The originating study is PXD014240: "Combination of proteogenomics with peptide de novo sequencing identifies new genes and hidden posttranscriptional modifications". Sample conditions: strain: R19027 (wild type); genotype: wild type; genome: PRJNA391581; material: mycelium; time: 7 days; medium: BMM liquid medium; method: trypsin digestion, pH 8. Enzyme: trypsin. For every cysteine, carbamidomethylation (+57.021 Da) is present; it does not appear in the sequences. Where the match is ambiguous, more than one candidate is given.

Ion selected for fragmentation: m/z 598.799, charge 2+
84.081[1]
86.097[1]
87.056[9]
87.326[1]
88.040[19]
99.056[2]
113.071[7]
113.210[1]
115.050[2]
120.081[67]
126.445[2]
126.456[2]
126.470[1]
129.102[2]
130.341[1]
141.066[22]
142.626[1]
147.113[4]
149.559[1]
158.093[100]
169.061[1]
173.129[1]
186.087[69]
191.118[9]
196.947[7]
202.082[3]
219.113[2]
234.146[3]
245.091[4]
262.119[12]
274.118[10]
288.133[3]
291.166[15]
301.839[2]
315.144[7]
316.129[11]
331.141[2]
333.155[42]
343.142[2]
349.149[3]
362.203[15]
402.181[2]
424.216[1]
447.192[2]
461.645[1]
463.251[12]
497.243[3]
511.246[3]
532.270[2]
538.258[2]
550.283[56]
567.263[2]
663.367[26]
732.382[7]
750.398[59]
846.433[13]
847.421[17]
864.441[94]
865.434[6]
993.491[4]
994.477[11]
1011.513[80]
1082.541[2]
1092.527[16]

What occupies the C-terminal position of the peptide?
Lysine, symbol K.

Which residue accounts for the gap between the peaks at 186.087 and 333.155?
The gap amounts to 147.068; the matching residue is phenylalanine (F) at residue mass 147.068.

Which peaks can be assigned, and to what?
K-NH3 immonium: 84.081
L/I immonium: 86.097
a1: 87.056
F immonium: 120.081
y1-H2O: 129.102
y1: 147.113
a2: 158.093
b2-NH3: 169.061
b2: 186.087
internal AF-CO: 191.118
internal NS: 202.082
internal AF: 219.113
y2: 234.146
internal FN: 262.119
y3: 291.166
b3-H2O: 315.144
b3-NH3: 316.129
internal FNS-H2O: 331.141
b3: 333.155
internal FNS: 349.149
y4: 362.203
y5: 463.251
y6-H2O: 532.270
y6: 550.283
y7: 663.367
y8-H2O: 732.382
y8: 750.398
y9-H2O: 846.433
y9-NH3: 847.421
y9: 864.441
y10-H2O: 993.491
y10-NH3: 994.477
y10: 1011.513
y11: 1082.541

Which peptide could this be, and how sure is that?
1. NAFNSLSTAGSK (very strong)